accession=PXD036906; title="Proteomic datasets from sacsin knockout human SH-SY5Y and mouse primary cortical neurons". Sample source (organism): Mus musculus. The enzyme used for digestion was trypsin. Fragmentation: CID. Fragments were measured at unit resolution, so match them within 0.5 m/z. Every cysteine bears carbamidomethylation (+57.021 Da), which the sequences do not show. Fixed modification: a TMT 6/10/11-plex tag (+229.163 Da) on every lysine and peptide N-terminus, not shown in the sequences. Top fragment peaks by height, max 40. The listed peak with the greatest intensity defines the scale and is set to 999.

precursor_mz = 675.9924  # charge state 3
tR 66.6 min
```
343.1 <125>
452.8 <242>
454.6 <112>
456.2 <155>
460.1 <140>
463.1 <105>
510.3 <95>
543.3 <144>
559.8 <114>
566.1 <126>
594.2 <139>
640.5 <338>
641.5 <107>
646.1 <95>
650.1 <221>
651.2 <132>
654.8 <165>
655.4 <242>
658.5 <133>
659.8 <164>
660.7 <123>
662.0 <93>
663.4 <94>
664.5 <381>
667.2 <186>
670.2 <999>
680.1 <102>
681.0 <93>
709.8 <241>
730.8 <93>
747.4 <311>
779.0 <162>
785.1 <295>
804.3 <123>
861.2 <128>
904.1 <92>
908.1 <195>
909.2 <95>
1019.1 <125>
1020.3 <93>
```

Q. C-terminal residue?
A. Arginine (R)

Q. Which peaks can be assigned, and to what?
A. 510.3 (y8^2+), 559.8 (y9^2+), 566.1 (y4), 594.2 (b4), 664.5 (b11-H2O^2+), 670.2 (parent-H2O^3+), 680.1 (y5), 730.8 (b12^2+), 779.0 (b6), 804.3 (b13^2+), 861.2 (b14^2+ or y15-H2O^2+), 904.1 (y7), 908.1 (b7), 909.2 (b7 isotope), 1019.1 (y8), 1020.3 (y8 isotope)

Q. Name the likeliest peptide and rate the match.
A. GSGYGQEVDSHNFIMR
Estimated confidence: 99%